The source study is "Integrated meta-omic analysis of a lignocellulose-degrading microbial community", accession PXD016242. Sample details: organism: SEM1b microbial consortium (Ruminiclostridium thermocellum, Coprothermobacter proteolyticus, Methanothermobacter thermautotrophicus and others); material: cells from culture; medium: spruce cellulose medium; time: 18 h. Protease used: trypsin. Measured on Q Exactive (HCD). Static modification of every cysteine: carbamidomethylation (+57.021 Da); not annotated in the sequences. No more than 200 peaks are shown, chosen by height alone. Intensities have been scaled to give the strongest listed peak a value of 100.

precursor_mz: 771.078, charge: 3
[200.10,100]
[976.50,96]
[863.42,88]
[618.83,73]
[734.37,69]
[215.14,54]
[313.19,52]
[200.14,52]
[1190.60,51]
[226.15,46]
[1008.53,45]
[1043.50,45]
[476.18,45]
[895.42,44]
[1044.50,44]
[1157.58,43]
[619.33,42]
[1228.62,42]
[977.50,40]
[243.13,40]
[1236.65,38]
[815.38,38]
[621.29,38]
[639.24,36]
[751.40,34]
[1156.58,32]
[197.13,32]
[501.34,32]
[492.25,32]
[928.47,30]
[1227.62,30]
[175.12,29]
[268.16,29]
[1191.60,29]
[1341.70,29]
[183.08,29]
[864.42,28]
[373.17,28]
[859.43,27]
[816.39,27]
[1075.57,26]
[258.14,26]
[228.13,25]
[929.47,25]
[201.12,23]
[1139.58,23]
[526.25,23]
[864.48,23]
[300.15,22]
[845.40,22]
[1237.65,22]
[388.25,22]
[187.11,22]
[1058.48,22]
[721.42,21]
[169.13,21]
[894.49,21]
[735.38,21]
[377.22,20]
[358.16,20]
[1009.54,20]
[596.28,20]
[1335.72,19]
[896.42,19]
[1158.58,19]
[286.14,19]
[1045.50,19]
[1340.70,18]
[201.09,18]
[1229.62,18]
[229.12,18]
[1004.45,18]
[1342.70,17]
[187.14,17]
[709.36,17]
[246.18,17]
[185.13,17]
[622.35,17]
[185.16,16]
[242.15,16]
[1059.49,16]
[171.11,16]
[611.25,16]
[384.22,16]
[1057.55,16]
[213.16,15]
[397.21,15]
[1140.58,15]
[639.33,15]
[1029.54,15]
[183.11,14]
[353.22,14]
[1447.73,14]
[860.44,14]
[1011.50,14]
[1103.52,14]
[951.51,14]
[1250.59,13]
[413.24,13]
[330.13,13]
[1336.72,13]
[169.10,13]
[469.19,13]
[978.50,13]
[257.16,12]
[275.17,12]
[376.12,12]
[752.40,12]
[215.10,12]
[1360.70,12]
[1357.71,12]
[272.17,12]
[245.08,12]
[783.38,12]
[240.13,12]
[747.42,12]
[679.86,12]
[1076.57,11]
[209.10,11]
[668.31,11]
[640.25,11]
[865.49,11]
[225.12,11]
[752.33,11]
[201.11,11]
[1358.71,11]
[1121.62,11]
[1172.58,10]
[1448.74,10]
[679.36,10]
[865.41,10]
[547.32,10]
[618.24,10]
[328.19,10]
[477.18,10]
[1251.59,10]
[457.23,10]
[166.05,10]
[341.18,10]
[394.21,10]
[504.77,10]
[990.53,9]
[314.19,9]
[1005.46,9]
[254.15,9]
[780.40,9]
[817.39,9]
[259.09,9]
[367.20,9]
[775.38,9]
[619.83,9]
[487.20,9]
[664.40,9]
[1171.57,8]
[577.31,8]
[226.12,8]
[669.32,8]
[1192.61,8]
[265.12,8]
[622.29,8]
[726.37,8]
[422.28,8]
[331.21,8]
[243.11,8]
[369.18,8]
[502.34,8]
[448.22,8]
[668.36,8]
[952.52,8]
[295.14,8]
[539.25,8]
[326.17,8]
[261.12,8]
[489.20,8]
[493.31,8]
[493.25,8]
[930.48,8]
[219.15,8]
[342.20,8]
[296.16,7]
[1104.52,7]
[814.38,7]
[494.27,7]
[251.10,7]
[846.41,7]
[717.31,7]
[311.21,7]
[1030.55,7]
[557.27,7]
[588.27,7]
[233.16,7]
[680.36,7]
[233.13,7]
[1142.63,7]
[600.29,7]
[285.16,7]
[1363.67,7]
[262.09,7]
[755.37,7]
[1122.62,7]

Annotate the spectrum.
y8 at 976.50; y7 at 863.42; b12²⁺ at 618.83; y6 at 734.37; y10 at 1190.60; b2 at 226.15; b10 at 1008.53; b12²⁺ isotope at 619.33; y8 isotope at 977.50; b12 at 1236.65; y5 at 621.29; b7 at 751.40; y4 at 492.25; int. PVA at 268.16; y10 isotope at 1191.60; y7 isotope at 864.42; int. SGID at 373.17; y9 at 1075.57; int. ISG at 258.14; int. PVAEE at 526.25; b8 at 864.48; int. VAE at 300.15; y7-H2O at 845.40; b12 isotope at 1237.65; y6 isotope at 735.38; y3 at 377.22; int. LED at 358.16; b10 isotope at 1009.54; b13 at 1335.72; int. GID at 286.14; y2 at 246.18; b6 at 622.35; int. PVAE at 397.21; int. PVAEEI at 639.33; y13 at 1447.73; b9 at 951.51; int. AEE at 330.13; b13 isotope at 1336.72; y8 2nd isotope at 978.50; int. EDM at 376.12; b7 isotope at 752.40; y12 at 1360.70; int. ISG-H2O at 240.13; y9 isotope at 1076.57; b8 isotope at 865.49; b11 at 1121.62; y10-H2O at 1172.58; y13 isotope at 1448.74; int. IDV at 328.19; int. DVLE at 457.23; b10²⁺ at 504.77; b10-H2O at 990.53; b7-H2O²⁺ at 367.20; b12²⁺ 2nd isotope at 619.83; int. ELED at 487.20; y10 2nd isotope at 1192.61; y5 isotope at 622.29; b4 at 422.28; b13²⁺ at 668.36; b9 isotope at 952.52; int. LEDM at 489.20; b5 at 493.31; y4 isotope at 493.25; int. VLE at 342.20; y7-H2O isotope at 846.41; b11 isotope at 1122.62

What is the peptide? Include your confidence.
PKPVAEEISGIDVLELEDMVK (99%)